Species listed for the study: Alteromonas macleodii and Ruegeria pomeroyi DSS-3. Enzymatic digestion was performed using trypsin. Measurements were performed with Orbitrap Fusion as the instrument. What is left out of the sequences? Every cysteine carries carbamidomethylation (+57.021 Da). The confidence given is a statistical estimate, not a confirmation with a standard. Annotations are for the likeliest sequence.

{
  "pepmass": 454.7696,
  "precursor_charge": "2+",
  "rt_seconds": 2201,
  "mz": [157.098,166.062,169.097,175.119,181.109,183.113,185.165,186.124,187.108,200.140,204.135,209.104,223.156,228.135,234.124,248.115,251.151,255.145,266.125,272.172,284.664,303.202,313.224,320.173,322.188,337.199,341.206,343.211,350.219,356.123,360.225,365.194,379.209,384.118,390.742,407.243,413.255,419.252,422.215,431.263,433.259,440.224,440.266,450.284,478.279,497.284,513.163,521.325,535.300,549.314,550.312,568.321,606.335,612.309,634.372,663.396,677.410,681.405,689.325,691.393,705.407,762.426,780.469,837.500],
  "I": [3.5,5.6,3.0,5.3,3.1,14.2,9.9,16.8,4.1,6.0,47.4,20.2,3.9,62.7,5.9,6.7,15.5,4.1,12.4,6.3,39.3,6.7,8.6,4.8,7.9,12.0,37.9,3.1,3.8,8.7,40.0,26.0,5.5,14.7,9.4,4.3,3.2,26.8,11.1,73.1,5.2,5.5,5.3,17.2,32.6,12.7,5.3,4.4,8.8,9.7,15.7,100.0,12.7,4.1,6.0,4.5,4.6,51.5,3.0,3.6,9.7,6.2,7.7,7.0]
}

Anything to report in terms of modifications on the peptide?
No modification to report.

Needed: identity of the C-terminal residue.
Lysine, written K.

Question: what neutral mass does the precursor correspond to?
907.525 Da, obtained as 2 × (m/z − 1.00728).

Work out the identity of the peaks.
y2 = 204.14; y3 = 303.20; y4 = 360.23; y5 = 431.26; y6 = 568.32; y6^2 = 284.66; y7 = 681.41; y7^2 = 341.21; y8 = 780.47; y8^2 = 390.74; y9 = 837.50; y9^2 = 419.25; b3 = 228.14; b5 = 478.28; b6 = 549.31; b7 = 606.34; b8 = 705.41; b9 = 762.43; y2-18 = 186.12; y2-17 = 187.11; a3 = 200.14; a5 = 450.28; a8 = 677.41; int GV = 157.10; int HA-28 = 181.11; int HA = 209.10; int IH-28 = 223.16; int IH = 251.15; int HAG = 266.13; int IHA = 322.19; int VIH = 350.22; int HAGV = 365.19; int IHAG = 379.21; int GVIH = 407.24

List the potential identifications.
1. AGVIHAGVGK (99%)

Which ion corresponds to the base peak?
You are looking at y6 at m/z 568.321, which corresponds to the last 6 residues (HAGVGK), charge 1+.

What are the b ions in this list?
b3, b5, b6, b7, b8 and b9.